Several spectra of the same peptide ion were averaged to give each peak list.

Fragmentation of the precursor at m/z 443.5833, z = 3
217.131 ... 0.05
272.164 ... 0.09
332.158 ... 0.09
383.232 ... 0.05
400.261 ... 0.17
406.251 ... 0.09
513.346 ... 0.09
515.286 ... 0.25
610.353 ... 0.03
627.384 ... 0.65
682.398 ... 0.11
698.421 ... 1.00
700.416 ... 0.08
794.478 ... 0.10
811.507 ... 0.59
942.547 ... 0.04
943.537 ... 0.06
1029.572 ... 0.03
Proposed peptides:
1) DLASMLANLKPR, probability 0.99
Mods: none
Elemental formula: C57H101N17O17S
Intensity explained: 92%
Cleavages seen: 8 of 11
Fragment matches:
y2 272.16
internal SML 332.16
y3-NH3 383.23
y3 400.26
y7^2 406.25
y4 513.35
y9^2 515.29
y5-NH3 610.35
y5 627.38
y6 698.42
y7-NH3 794.48
y7 811.51
y8 942.55
y9 1029.57

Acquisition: Species sampled: Zea mays. Peptides were fragmented with CID.